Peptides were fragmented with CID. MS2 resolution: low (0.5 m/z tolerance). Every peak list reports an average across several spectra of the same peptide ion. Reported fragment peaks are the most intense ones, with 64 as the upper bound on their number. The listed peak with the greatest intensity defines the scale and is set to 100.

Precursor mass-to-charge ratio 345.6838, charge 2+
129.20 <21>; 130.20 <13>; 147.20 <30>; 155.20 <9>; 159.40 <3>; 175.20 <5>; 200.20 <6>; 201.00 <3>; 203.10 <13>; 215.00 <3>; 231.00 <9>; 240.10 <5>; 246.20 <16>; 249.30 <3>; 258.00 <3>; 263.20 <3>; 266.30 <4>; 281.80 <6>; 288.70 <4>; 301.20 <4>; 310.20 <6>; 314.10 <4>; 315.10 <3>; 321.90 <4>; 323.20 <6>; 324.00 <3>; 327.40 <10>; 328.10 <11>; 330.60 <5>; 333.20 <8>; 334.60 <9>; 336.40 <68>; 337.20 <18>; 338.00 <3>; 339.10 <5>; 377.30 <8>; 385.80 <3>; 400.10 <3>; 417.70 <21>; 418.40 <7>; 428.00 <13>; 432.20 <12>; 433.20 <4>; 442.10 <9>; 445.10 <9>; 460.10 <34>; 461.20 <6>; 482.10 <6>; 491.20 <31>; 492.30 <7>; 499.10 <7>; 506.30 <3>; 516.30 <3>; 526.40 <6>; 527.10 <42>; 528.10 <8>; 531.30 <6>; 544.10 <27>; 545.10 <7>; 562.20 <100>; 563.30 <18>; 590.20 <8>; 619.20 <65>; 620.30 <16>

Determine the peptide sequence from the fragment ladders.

Given a precursor m/z of 345.6838 and a charge of 2+, the neutral mass equals 689.353 Da.

y ladder as read from the C-terminus, with water plus a proton (19.018) as the base:
y1 147.20: +128.18 = K/Q
y2 246.20: +99.00 = V
y3 377.30: +131.10 = M
y4 491.20: +113.90 = N
y5 562.20: +71.00 = A
y6 619.20: +57.00 = G
The whole peptide (MH+) lies 71.16 above the last y ion, matching A

b series | from N-terminus | start H+ (1.007):
b ion 314.10: +313.09 = an unassigned stretch
b ion 445.10: +131.00 = M
b ion 544.10: +99.00 = V
MH+ minus water minus the last b ion: 128.25 = K/Q

Calculated mass 689.353 Da; matched peptide AGANMVK. The ladders do not distinguish K from Q.

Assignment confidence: 99%
Matched peaks: y5 562.20; precursor-18^2 336.40; y6 619.20; y4 491.20; y1 147.20; b6 544.10; b2 or y1-18 129.20; y5 13C 563.30; y6 13C 620.30; y2 246.20; b5-17 428.00; b5 445.10; y3 377.30; b6 13C 545.10; y4 13C 492.30; b4 314.10